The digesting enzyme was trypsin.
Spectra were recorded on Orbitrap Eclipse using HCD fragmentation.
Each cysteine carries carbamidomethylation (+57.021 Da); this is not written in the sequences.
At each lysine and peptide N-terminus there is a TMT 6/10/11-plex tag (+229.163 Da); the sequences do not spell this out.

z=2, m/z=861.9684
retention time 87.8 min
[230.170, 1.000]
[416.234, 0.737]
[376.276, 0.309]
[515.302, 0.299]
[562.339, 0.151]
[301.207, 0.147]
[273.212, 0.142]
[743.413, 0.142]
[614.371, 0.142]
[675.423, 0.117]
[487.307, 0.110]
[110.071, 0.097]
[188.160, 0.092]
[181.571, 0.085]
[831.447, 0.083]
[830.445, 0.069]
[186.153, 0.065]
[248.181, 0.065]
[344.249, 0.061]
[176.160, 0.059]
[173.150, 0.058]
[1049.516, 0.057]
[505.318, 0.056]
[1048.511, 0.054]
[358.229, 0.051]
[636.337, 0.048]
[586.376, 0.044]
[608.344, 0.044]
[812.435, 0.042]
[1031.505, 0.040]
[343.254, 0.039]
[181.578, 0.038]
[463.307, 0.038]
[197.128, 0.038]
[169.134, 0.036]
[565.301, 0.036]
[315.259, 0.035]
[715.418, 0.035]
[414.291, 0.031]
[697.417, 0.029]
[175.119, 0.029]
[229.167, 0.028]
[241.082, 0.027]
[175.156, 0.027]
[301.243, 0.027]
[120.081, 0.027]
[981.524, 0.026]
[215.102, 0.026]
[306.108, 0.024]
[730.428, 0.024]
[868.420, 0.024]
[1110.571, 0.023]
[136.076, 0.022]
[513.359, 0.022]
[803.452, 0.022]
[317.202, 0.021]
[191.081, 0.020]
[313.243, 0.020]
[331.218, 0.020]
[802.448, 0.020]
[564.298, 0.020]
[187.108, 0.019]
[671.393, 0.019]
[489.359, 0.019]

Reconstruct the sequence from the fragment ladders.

Since the precursor at m/z 861.9684 has charge 2+, its neutral mass is 1721.922 Da.

y ions, from the C-terminus, starting at water plus a proton (19.018):
y1 376.276: +357.258 = K(+229.16)
y2 505.318: +129.042 = E
y3 562.339: +57.021 = G
y4 675.423: +113.084 = L/I
End of the y ladder to MH+: 1047.51 = a gap (residues unknown)

With a proton (1.007) as the starting point, the b ladder from the N-terminus reads:
b1 301.207: +300.200 = A with the terminal +229.16
b2 416.234: +115.027 = D
b3 515.302: +99.068 = V
b4 614.371: +99.069 = V
b5 743.413: +129.042 = E
b6 830.445: +87.032 = S
b 1048.511: +218.066 = a gap that fits A + M(+15.99), or M + S (order open)

The steps fix ADVVES<gap 218.066>LGEK, where a mass stands for residues that they leave open. L = Leu or Ile.

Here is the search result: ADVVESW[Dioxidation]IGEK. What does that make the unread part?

218.066: W[Dioxidation], 218.069 by calculation
The whole peptide comes to 1721.924 Da, against 1721.922 measured.

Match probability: 90%
Explained peaks: 187.108 is internal DV-CO | 215.102 is internal DV | 230.170 is tag ion | 273.212 is a1 | 301.207 is b1 | 306.108 is internal SW[Dioxidation] | 376.276 is y1 | 416.234 is b2 | 487.307 is a3 | 505.318 is y2 | 515.302 is b3 | 562.339 is y3 | 586.376 is a4 | 614.371 is b4 | 675.423 is y4 | 715.418 is a5 | 743.413 is b5 | 802.448 is a6 | 812.435 is b6-H2O | 830.445 is b6 | 1048.511 is b7 | 1049.516 is b7 isotope